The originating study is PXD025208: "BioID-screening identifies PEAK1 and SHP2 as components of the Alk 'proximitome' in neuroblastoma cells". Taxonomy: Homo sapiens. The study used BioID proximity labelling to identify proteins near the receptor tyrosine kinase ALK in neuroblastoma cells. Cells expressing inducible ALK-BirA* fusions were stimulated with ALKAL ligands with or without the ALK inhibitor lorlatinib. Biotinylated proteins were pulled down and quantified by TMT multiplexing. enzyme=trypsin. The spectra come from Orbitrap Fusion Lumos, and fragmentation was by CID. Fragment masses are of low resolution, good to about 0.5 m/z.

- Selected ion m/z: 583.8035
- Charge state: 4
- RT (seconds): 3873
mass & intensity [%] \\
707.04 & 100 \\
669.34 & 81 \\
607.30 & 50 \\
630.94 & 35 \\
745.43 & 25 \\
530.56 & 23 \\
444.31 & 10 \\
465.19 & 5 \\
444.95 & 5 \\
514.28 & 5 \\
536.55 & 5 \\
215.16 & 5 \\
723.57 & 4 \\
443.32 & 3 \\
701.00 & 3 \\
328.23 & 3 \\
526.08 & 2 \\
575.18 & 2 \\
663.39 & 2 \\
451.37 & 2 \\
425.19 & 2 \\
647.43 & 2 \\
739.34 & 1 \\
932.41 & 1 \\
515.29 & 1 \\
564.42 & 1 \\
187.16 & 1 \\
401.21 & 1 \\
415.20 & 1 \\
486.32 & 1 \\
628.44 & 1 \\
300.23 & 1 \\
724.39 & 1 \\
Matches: {"VDIDAPDVDVHGPDWHLK(+304.21)": "99%"}
Elemental formula: C99[13C]7H159N25[15N]2O32; Monoisotopic mass: 2331.1820 Da; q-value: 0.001; Source protein: Neuroblast differentiation-associated protein AHNAK (AHNAK, Q09666); Organism: Homo sapiens
Ion assignments: y1 at 451.37; y4++ at 444.31; y9+++ at 465.19; y11+++ at 536.55; y13+++ at 607.30; y14+++ at 630.94; y15+++ at 669.34; y16+++ at 707.04; b2 at 215.16; b3 at 328.23; b4 at 443.32; b5 at 514.28; b14++ at 723.57; y11-H2O+++ at 530.56; y17+++ or y10-H2O++ at 745.43; b5 isotope at 515.29